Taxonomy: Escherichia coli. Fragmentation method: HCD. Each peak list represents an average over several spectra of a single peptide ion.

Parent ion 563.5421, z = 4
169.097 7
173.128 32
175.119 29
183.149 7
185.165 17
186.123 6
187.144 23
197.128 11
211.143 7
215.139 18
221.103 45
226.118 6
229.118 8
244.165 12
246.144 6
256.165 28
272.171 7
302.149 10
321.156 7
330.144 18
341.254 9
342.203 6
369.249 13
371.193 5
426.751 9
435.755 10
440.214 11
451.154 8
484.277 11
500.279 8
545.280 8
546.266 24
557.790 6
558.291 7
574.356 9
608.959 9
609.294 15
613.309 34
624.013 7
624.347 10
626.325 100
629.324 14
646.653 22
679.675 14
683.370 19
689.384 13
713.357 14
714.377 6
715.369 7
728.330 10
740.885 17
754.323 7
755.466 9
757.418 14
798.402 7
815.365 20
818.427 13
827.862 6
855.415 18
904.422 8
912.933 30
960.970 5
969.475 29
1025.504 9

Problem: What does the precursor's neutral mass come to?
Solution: The m/z less the proton mass (1.00728), all multiplied by 4, is 2250.139 Da.

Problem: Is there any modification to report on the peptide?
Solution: Yes. To report: deamidation on N15.

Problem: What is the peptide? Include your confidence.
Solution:
#1 ITVLDNDGNRKPISN(deam)GAFYR (prob. 0.99)

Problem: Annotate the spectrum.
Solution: {"175.119": "y1 +R", "613.309": "y5", "728.330": "y6 +N(deam)", "815.365": "y7 +S", "1025.504": "y9 +PI", "740.885": "y13^2+", "798.402": "y14^2+ +D", "855.415": "y15^2+ +N", "912.933": "y16^2+ +D", "608.959": "y16^3+", "969.475": "y17^2+ +L", "646.653": "y17^3+", "679.675": "y18^3+ +V", "713.357": "y19^3+ +T", "215.139": "b2 +IT", "321.156": "y2-17", "904.422": "y16-17^2+", "960.970": "y17-17^2+", "197.128": "b2-18", "187.144": "a2", "609.294": "y16^3+ isotope"}

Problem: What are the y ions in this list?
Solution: y1, y5, y6, y7, y9, y13, y14, y15, y16, y17, y18 and y19.